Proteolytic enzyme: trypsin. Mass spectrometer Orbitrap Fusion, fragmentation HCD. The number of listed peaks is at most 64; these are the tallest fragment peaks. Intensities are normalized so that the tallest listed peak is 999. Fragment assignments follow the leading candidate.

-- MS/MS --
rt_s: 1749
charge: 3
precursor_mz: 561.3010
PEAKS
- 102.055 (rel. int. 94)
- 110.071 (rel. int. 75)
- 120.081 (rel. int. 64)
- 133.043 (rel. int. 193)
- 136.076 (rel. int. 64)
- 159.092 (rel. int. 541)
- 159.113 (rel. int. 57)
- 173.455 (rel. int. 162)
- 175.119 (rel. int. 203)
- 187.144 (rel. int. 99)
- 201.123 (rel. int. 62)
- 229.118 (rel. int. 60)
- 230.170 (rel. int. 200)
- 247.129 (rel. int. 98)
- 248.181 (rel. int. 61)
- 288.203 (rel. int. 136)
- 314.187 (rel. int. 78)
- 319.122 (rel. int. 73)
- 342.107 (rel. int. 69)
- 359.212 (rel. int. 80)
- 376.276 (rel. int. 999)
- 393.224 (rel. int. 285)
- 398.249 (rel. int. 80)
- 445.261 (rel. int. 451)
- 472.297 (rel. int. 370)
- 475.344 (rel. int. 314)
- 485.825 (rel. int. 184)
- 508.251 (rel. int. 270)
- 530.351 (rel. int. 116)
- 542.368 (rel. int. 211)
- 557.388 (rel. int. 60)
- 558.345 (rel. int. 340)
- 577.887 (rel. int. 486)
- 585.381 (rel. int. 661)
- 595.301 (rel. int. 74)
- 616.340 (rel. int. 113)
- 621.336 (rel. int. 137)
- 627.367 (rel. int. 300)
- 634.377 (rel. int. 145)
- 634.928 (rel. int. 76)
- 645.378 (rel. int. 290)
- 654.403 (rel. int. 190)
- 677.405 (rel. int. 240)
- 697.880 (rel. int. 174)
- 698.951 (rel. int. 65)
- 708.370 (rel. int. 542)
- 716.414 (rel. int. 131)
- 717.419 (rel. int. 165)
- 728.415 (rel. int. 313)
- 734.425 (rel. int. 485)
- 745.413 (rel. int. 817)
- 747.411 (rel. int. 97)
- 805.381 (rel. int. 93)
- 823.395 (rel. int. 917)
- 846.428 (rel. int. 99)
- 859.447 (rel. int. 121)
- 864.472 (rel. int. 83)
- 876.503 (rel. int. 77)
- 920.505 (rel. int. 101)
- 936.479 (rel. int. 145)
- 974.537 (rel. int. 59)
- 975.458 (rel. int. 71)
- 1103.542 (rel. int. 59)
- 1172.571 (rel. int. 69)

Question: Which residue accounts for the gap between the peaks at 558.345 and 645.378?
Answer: The separation is 87.033, consistent with serine (S) at residue mass 87.032.

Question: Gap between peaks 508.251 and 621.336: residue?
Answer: Gap 113.085: leucine or isoleucine (L/I), residue mass 113.084.

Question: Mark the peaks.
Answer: 175.119 = y1 +R, 393.224 = y3 +FA, 508.251 = y4 +D, 621.336 = y5 +L, 708.370 = y6 +S, 823.395 = y7 +D, 936.479 = y8 +L, 445.261 = b3 +(tmt)-AGS, 558.345 = b4 +I, 645.378 = b5 +S, 974.537 = b8 +TLD, 805.381 = y7-H2O, 627.367 = b5-H2O, 728.415 = b6-H2O, 530.351 = a4, 120.081 = imm F, 230.170 = intact tag

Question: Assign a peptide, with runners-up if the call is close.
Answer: (tmt)-AGSISTLDSLDFAR (confidence 90%)

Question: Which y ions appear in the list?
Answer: y1, y3, y4, y5, y6, y7 and y8.

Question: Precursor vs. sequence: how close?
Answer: Theoretical m/z 561.3035; mass error -4.4 ppm.